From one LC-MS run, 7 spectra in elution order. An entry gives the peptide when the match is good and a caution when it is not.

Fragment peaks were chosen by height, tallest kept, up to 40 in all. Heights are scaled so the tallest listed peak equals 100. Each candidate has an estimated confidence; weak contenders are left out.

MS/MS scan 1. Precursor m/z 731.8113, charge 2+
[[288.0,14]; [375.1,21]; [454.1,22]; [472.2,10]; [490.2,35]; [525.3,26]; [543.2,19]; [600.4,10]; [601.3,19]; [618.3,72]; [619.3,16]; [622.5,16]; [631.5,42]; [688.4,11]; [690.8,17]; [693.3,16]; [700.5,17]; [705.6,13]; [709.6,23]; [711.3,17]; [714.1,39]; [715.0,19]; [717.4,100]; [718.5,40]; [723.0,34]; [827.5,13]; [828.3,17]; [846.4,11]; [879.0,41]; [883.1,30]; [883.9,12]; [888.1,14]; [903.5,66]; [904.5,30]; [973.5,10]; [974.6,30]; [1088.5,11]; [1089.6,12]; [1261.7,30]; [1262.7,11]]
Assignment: SNN[+0.9840]GDAWVQDGNGK
Certainty: probable, 95%
Cleavages seen: 9 of 13; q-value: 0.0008; From protein: Heat shock 70 kDa protein, mitochondrial, putative (Tb06.4F7.750, Q585X3); Observed mass: 1461.608 Da
Annotated peaks:
- 375.1: y4
- 472.2: b5-NH3
- 490.2: y5
- 543.2: b6-NH3
- 600.4: y6-H2O
- 601.3: y6-NH3
- 618.3: y6
- 619.3: y6 M+1
- 622.5: y12-H2O 2+
- 631.5: y12 2+
- 688.4: y13 2+
- 717.4: y7
- 718.5: y7 M+1
- 723.0: precursor-H2O 2+
- 827.5: b8-H2O
- 828.3: b8-NH3
- 903.5: y8
- 904.5: y8 M+1
- 973.5: b9
- 974.6: y9
- 1088.5: b10
- 1089.6: y10
- 1261.7: y12
- 1262.7: y12 M+1

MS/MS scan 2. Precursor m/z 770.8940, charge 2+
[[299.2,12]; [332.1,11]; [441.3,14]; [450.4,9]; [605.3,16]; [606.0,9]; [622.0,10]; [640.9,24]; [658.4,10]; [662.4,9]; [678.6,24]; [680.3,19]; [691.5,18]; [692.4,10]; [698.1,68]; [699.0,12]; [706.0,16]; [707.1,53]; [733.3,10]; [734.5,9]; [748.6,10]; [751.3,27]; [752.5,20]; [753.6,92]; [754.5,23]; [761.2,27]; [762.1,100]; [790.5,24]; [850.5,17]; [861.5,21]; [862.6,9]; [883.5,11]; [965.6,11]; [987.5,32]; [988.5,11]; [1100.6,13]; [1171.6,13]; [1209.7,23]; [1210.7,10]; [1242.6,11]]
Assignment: NALAAIHVAPNDANK with a sodium ion in place of a proton (+21.982 Da); the site is not settled
Certainty: probable, 90%
From protein: RESC1/2 CYTH-like domain-containing protein (28H13.250, Q586X1); Observed mass: 1539.773 Da
Annotated peaks:
- 299.2: b3
- 332.1: y3
- 441.3: b5
- 622.0: y12 2+
- 640.9: b13 2+
- 662.4: y6-H2O
- 678.6: y13 2+
- 680.3: y6
- 691.5: b7
- 692.4: b7 M+1
- 698.1: b14 2+
- 751.3: y7
- 762.1: precursor-H2O 2+
- 790.5: b8
- 850.5: y8
- 861.5: b9
- 862.6: b9 M+1
- 987.5: y9
- 988.5: y9 M+1
- 1100.6: y10
- 1171.6: y11
- 1209.7: b12
- 1210.7: b12 M+1
- 1242.6: y12

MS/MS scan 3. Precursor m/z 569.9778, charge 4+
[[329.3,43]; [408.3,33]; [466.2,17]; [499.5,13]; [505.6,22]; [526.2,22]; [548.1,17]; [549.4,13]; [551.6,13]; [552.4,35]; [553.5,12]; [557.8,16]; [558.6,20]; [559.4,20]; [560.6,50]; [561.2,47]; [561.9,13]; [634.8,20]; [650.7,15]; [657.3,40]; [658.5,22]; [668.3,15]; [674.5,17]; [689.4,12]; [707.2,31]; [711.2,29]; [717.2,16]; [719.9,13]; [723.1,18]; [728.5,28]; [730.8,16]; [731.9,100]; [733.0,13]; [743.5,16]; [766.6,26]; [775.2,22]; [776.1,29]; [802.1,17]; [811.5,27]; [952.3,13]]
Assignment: ASSESGATTWSEDDSAPHFEK with a calcium ion in place of two protons (+37.947 Da); the site is not settled
Certainty: uncertain, 40%
Observed mass: 2275.882 Da
Annotated peaks:
- 329.3: y5 2+
- 408.3: y7 2+
- 560.6: y4
- 650.7: y11 2+
- 657.3: y5
- 658.5: y5 M+1
- 674.5: b13 2+
- 707.2: y19 3+
- 728.5: y6
- 731.9: b14 2+
- 743.5: y12 2+
- 766.6: b15-H2O 2+
- 775.2: b15 2+
- 952.3: y17 2+

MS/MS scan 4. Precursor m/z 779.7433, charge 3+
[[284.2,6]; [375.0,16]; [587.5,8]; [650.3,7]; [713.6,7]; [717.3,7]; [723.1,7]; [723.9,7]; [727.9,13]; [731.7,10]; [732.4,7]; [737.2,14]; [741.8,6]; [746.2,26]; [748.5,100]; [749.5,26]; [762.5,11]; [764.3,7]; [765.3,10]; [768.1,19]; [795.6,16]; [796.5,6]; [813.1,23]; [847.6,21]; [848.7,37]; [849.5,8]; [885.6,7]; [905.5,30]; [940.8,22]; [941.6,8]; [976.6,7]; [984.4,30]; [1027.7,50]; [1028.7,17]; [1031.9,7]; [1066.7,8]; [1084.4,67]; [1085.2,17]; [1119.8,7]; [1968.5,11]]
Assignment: VALSSALAYFQSTEVPYIVTR with a sodium ion in place of a proton (+21.982 Da) (unlocalised)
Certainty: probable, 90%
From protein: 3-hydroxyacyl-CoA dehydrogenase C-terminal domain-containing protein (Tb10.6k15.1930, Q38AB1); Observed mass: 2336.208 Da
Annotated peaks:
- 284.2: b3
- 375.0: y6 2+ or y3
- 713.6: b8
- 731.7: y12 2+
- 737.2: b14-H2O 2+
- 746.2: b14 2+
- 748.5: y6
- 749.5: y6 M+1
- 795.6: b15 2+
- 813.1: y13 2+
- 847.6: y7
- 848.7: y14 2+
- 940.8: y16 2+
- 984.4: y17 2+
- 1027.7: y18 2+
- 1031.9: b19 2+
- 1084.4: y19 2+
- 1119.8: y20 2+

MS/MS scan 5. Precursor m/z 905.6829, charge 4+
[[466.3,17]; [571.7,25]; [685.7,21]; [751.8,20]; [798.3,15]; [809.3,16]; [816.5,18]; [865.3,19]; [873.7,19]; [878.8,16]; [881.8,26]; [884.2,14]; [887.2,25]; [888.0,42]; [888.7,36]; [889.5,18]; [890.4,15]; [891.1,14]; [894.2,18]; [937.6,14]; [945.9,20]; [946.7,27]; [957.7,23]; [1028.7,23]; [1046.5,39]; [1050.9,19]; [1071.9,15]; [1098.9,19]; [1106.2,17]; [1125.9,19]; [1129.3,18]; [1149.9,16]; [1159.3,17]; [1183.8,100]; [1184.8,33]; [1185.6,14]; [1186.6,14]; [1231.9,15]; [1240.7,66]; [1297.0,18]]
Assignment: IRTWEEAAAILDC[+57.0215]TVEELQQC[+57.0215]N[+0.9840]GHAALTYQK
Certainty: favoured, 65%
Observed mass: 3618.702 Da
Annotated peaks:
- 466.3: y8 2+
- 685.7: b12 2+
- 881.8: y15 2+
- 945.9: y16 2+
- 1028.7: b9
- 1046.5: y18 2+
- 1050.9: b18 2+
- 1106.2: b19-H2O 2+
- 1125.9: y19 2+
- 1183.8: y20 2+
- 1297.0: y22 2+

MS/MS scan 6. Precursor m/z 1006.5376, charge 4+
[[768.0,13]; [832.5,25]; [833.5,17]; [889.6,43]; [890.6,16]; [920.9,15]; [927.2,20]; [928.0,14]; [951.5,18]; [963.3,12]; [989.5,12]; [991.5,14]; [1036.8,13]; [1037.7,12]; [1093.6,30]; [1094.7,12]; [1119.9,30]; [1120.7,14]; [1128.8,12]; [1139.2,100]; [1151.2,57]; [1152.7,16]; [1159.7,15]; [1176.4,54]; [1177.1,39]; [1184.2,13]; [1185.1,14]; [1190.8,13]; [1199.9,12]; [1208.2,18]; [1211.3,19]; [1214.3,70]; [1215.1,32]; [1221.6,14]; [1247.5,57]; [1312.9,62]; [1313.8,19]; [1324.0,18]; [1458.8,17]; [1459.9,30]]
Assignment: unassigned
Observed mass: 4022.121 Da

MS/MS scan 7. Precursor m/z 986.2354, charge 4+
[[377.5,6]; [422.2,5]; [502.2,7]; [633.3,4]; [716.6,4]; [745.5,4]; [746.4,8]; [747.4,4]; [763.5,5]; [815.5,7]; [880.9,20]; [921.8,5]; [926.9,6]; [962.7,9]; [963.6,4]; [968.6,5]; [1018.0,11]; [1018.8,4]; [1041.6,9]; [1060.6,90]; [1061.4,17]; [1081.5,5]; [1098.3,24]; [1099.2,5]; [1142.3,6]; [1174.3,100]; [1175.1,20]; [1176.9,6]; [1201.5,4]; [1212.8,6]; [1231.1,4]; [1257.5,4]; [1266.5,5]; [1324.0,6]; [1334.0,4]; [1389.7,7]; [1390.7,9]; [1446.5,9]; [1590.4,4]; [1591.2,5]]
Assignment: YGSNPMLGAC[+57.0215]LMDLQETVLRDDADVDVFVQEALKK isolated at M+1
Certainty: favoured, 75%
Not ruled out: YGSNPMLGAC[+57.0215]LMDLQ[+0.9840]ETVLRDDADVDVFVQEALKK - outside chance, 15%
The 1 Da shift has two readings: isotope or deamidation.
From protein: Present in the outer mitochondrial membrane proteome 22 (1F7.135, Q586D8); Observed mass: 3940.912 Da (M+1 peak)
Annotated peaks, assuming the first:
- 422.2: b4
- 502.2: b5-NH3
- 633.3: b6-NH3
- 716.6: y6
- 745.5: b7-H2O
- 746.4: b7-NH3
- 747.4: b7-NH3 M+1
- 763.5: b7
- 815.5: y7
- 926.9: y24 3+
- 962.7: y8
- 963.6: y8 M+1
- 1018.0: y26 3+
- 1041.6: y27 3+
- 1060.6: y28 3+
- 1081.5: y19 2+
- 1098.3: y29 3+
- 1174.3: y31 3+ or b21-H2O 2+
- 1176.9: y10
- 1266.5: y22 2+
- 1324.0: y23 2+
- 1334.0: b24 2+
- 1390.7: y12

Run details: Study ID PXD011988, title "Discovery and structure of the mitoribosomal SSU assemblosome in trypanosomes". The sample comes from Trypanosoma brucei brucei TREU927. Affinity-purified small subunit assembly intermediate of the Trypanosoma brucei mitochondrial ribosome was analysed by LC-MS/MS to inventory mitoribosomal proteins and maturation factors. The inventory supported a cryo-EM structure. No comparison groups are designed. Digestion was done with trypsin. MS used: LTQ Orbitrap Elite. MS2 resolution: low (0.5 m/z tolerance).